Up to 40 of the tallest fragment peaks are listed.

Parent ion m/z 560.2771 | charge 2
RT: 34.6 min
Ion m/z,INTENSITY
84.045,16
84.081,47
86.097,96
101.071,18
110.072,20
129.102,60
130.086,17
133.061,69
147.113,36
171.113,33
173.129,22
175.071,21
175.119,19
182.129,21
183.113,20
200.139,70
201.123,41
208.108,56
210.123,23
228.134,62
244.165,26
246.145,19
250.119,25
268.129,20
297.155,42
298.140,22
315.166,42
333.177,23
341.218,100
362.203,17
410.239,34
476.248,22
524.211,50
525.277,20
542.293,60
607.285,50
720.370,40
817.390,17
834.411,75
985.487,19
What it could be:
1. [+42.0106]-DKNLMNSGAK (0.90)
Modifications: acetylation on the N-terminus
Formula: C45H78N14O17S
Error: +0.6 ppm
Matched intensity: 41%
Bonds covered: 6 of 9
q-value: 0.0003
Order not shown by the fragments: D1-K2, S7-A9
Ions assigned: 84.08 [imm(K-NH3)] | 86.10 [imm(L/I)] | 129.10 [y1-H2O] | 130.09 [y1-NH3] | 147.11 [y1] | 200.14 [y2-H2O] | 201.12 [y2-NH3] | 268.13 [b2-H2O] | 362.20 [y4] | 476.25 [y5] | 607.29 [y6] | 720.37 [y7] | 817.39 [y8-NH3] | 834.41 [y8]

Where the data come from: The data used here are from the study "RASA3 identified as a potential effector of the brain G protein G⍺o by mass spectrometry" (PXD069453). Sample from Mus musculus. The proteins underwent trypsin digestion. Which instrument and fragmentation? Q Exactive Plus and HCD.